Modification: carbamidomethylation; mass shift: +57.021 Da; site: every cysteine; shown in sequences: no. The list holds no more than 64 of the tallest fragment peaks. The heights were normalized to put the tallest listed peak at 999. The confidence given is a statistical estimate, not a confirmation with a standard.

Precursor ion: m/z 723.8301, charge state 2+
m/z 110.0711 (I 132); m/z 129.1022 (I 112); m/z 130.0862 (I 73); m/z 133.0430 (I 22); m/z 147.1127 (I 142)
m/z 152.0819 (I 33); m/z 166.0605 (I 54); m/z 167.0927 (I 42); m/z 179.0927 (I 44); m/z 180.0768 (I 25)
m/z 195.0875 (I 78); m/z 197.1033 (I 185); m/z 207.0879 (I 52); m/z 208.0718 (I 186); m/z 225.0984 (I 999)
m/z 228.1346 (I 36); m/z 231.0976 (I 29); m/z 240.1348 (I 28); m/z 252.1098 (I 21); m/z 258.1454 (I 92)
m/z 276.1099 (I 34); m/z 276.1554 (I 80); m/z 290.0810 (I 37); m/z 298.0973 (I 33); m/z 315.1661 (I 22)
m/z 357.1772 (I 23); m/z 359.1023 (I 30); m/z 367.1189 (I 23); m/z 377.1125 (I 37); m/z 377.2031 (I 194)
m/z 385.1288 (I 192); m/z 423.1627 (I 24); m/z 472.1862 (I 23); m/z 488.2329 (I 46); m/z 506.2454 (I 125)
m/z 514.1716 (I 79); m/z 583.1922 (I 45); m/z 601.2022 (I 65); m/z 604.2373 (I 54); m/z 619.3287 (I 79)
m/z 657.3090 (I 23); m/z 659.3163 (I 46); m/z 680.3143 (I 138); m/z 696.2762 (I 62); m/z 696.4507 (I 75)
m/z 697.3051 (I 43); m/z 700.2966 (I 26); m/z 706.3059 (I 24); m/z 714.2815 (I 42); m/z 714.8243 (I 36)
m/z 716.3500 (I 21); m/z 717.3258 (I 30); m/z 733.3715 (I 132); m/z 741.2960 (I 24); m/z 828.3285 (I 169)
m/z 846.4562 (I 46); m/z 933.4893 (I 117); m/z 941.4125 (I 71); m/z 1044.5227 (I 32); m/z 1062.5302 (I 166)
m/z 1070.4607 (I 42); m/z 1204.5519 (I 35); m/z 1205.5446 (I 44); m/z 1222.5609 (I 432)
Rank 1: SHCESINIETEK, probability 0.99
Precursor mass error: -0.0 ppm
Share of listed intensity explained: 83%
Backbone bonds with an ion: 11 of 11
Neutral mass: 1445.646 Da
Fragment annotation:
110.0711 → immonium H
129.1022 → y1-H2O+
130.0862 → y1-NH3+
133.0430 → immonium C(cam)
147.1127 → y1+
197.1033 → a2+
207.0879 → b2-H2O+
225.0984 → b2+
228.1346 → int IN
231.0976 → int ET
258.1454 → y2-H2O+
276.1554 → y2+
290.0810 → int CE
298.0973 → int HC
315.1661 → int SIN
357.1772 → int NIE
359.1023 → int CES-H2O
367.1189 → b3-H2O+
377.1125 → int CES
377.2031 → y3+
385.1288 → b3+
488.2329 → y4-H2O+
506.2454 → y4+
514.1716 → b4+
583.1922 → b5-H2O+
601.2022 → b5+
619.3287 → y5+
680.3143 → y11++
696.2762 → b6-H2O+
714.2815 → b6+
714.8243 → p-H2O++
716.3500 → y6-NH3+
733.3715 → y6+
828.3285 → b7+
846.4562 → y7+
933.4893 → y8+
941.4125 → b8+
1044.5227 → y9-H2O+
1062.5302 → y9+
1070.4607 → b9+
1204.5519 → y10-H2O+
1205.5446 → y10-NH3+
1222.5609 → y10+

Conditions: Sample from Dehalobacter restrictus. The protease used was trypsin. Instrument: Orbitrap Exploris 480 (fragmentation by HCD).